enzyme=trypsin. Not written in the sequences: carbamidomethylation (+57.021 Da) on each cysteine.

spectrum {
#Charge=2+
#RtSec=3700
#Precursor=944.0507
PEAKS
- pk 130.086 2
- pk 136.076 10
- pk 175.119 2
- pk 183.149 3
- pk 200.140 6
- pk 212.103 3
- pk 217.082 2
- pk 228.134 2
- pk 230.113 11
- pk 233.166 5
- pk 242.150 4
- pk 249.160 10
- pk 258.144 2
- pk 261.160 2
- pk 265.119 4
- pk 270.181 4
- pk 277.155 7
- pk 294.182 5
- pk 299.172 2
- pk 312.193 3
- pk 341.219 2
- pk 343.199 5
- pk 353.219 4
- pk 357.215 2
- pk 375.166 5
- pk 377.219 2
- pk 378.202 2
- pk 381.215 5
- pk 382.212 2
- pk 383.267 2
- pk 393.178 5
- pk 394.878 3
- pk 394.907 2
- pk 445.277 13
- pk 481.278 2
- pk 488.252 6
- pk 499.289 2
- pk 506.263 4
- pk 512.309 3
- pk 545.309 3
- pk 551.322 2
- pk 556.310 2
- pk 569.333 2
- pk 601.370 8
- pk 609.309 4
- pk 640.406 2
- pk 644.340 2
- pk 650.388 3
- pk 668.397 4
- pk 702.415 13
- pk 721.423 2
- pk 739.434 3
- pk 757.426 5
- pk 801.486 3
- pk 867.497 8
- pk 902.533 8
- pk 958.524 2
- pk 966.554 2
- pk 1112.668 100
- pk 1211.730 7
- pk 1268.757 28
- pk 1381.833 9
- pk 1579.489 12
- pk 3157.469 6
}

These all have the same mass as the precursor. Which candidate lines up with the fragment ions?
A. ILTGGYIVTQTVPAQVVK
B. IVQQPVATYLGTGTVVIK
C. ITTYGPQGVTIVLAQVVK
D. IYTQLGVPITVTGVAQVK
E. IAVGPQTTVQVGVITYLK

It is D, IYTQLGVPITVTGVAQVK. The b and y ion matches total 0 for A, 1 for B, 0 for C, 12 for D and 2 for E.

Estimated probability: 99%
Interpreted peaks:
y1-17: 130.086
immonium Y: 136.076
int QV-28: 200.140
int TQ-18: 212.103
int QV: 228.134
int TQ: 230.113
int QL: 242.150
a2: 249.160
int VTG: 258.144
int YT: 265.119
int LGV: 270.181
b2: 277.155
int PIT-18: 294.182
int QLG: 299.172
int PIT: 312.193
int TQL: 343.199
y3-17: 357.215
int YTQ-18: 375.166
b3: 378.202
int YTQ: 393.178
y4: 445.277
b4-18: 488.252
b4: 506.263
int PITVT: 512.309
int PITVTG: 569.333
y6: 601.370
y7: 702.415
b7-18: 757.426
y8: 801.486
y9: 902.533
y11: 1112.668
y12: 1211.730
y13: 1268.757
y14: 1381.833